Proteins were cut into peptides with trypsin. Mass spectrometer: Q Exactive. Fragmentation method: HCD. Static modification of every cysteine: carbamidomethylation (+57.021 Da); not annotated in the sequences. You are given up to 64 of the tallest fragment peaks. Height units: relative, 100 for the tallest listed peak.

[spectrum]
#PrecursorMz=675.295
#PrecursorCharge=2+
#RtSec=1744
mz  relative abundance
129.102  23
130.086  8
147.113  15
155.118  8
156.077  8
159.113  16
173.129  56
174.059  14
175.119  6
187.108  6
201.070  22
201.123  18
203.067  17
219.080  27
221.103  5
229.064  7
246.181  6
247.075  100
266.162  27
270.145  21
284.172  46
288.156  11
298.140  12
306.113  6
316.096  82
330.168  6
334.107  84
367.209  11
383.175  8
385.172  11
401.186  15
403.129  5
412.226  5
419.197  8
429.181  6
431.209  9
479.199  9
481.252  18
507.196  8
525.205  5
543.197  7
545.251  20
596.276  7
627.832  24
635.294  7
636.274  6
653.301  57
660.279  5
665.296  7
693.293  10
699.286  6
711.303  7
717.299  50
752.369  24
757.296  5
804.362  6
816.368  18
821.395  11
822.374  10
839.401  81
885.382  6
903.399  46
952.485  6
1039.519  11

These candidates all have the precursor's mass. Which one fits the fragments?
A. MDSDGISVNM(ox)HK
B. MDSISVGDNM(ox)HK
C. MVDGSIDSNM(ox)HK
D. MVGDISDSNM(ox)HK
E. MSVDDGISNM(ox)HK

Select B (MDSISVGDNM(ox)HK).

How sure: secure
Peak labels:
129.102 y1-H2O
130.086 y1-NH3
147.113 y1
159.113 int SV-CO
173.129 int SI-CO
187.108 int SV
201.123 int SI
203.067 int DS
219.080 a2
229.064 b2-H2O
247.075 b2
266.162 y2-H2O
270.145 int SIS-H2O
284.172 y2
288.156 int SIS
306.113 a3
316.096 b3-H2O
334.107 b3
367.209 y3-CH4SO
429.181 b4-H2O
431.209 y3
481.252 y4-CH4SO
545.251 y4
596.276 y5-CH4SO
653.301 y6-CH4SO
660.279 y5
699.286 y6-H2O
717.299 y6
752.369 y7-CH4SO
816.368 y7
839.401 y8-CH4SO
885.382 y8-H2O
903.399 y8
952.485 y9-CH4SO
1039.519 y10-CH4SO